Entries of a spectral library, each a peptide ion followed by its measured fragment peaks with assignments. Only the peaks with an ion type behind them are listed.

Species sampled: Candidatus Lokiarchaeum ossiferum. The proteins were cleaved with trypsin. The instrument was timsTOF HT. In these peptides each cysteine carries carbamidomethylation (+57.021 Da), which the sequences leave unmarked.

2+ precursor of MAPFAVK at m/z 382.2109
peak 561.339 100.0 y5+;
peak 632.376 31.6 y6+;
peak 316.166 26.0 APF internal;
peak 464.286 17.3 y4+;
peak 317.217 5.8 y3+;
peak 245.127 5.5 PF internal;
peak 518.247 4.1 b5+;
peak 281.175 4.0 y5++;
peak 415.236 3.7 PFAV internal
Conf.: 0.99

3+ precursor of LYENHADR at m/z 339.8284
peak 361.179 100.0 y3+;
peak 612.286 70.8 y5+;
peak 498.246 43.1 y4+;
peak 741.322 31.0 y6+;
peak 362.164 19.6 y6-H2O++;
peak 249.625 18.4 y4++
Conf.: 0.95

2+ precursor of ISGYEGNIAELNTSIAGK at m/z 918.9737
peak 1003.543 100.0 y10+;
peak 834.397 47.7 b8+;
peak 690.379 42.6 y7+;
peak 932.501 39.9 y9+;
peak 910.466 38.1 precursor-NH3++;
peak 803.463 37.4 y8+;
peak 721.314 31.4 b7+;
peak 1287.692 28.9 y13+;
peak 909.969 27.5 precursor-H2O++;
peak 550.252 26.1 b5+;
peak 393.213 25.9 a4+;
peak 704.293 24.9 b7-NH3+;
peak 1116.626 24.8 y11+;
peak 817.374 21.9 b8-NH3+;
peak 576.337 21.0 y6+;
peak 818.915 20.6 y16++;
peak 275.170 18.1 y3+;
peak 437.165 17.8 SGYE internal;
peak 905.440 16.2 b9+;
peak 475.286 15.5 y5+;
peak 806.404 15.4 a8+;
peak 1034.482 15.2 b10+;
peak 862.428 14.9 y17++;
peak 1416.730 13.3 y14+;
peak 421.208 13.1 b4+;
peak 790.399 13.1 y15++;
peak 388.255 11.2 y4+;
peak 1230.675 10.0 y12+;
peak 522.256 8.7 a5+;
peak 1147.560 8.5 b11+;
peak 607.273 8.3 b6+;
peak 816.388 7.9 b8-H2O+;
peak 888.410 7.3 b9-NH3+;
peak 532.240 6.1 b5-H2O+;
peak 693.323 6.0 a7+;
peak 1017.461 5.9 b10-NH3+
Conf.: 0.99

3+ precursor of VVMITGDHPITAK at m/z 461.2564
peak 939.489 100.0 y9+;
peak 470.250 89.1 y9++;
peak 838.448 46.4 y8+;
peak 592.310 27.0 y11++;
peak 529.336 22.4 y5+;
peak 527.297 21.9 y10++ isotope;
peak 526.791 16.8 y10++;
peak 218.147 16.7 y2+;
peak 641.836 14.6 y12++;
peak 666.394 13.5 y6+;
peak 921.473 13.2 y9-H2O+;
peak 319.198 12.4 y3+;
peak 781.431 11.6 y7+
Conf.: 0.99

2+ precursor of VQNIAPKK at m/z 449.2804
peak 670.421 100.0 y6+;
peak 372.259 48.7 y3+;
peak 798.476 15.4 y7+;
peak 443.298 15.0 y4+;
peak 653.397 8.2 y6-NH3+;
peak 556.376 7.5 y5+;
peak 781.465 6.4 y7-NH3+;
peak 399.749 6.1 y7++;
peak 342.172 6.0 b3+;
peak 427.229 5.0 QNIA internal
Conf.: 0.99